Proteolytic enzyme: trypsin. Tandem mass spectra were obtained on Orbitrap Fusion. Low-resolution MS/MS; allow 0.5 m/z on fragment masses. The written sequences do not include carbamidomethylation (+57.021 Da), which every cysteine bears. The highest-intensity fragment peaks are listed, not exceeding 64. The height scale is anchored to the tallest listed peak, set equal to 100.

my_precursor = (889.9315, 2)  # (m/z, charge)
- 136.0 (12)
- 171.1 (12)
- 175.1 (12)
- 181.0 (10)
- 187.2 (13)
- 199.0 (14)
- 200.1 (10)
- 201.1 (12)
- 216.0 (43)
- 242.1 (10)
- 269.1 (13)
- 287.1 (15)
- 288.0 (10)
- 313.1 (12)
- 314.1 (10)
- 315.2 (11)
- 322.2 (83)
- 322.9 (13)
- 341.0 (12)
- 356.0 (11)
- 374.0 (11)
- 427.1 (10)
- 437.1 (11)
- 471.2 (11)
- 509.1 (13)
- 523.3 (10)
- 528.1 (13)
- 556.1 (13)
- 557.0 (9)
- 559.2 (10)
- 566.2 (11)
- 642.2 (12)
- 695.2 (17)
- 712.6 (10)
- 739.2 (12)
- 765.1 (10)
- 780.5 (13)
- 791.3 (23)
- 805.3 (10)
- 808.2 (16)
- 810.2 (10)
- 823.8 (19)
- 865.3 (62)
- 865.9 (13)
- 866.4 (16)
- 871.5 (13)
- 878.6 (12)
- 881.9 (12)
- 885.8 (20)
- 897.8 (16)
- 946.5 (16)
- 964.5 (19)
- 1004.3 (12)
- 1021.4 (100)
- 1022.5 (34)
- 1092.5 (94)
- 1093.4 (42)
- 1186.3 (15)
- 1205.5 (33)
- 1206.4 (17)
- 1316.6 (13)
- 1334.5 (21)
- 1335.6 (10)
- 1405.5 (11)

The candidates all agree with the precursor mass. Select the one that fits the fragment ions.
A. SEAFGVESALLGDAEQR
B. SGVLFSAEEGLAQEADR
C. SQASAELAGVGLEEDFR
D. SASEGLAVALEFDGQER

C, sequence SQASAELAGVGLEEDFR.

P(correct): 0.99
Assignments:
* 175.1 = y1
* 199.0 = b2-NH3
* 216.0 = b2
* 269.1 = b3-H2O
* 287.1 = b3
* 322.2 = y2
* 356.0 = b4-H2O
* 374.0 = b4
* 427.1 = b5-H2O
* 437.1 = y3
* 556.1 = b6-H2O
* 566.2 = y4
* 695.2 = y5
* 791.3 = y6-NH3
* 808.2 = y6
* 865.3 = y7
* 964.5 = y8
* 1021.4 = y9
* 1022.5 = y9 M+1
* 1092.5 = y10
* 1093.4 = y10 M+1
* 1205.5 = y11
* 1206.4 = y11 M+1
* 1334.5 = y12
* 1335.6 = y12 M+1
* 1405.5 = y13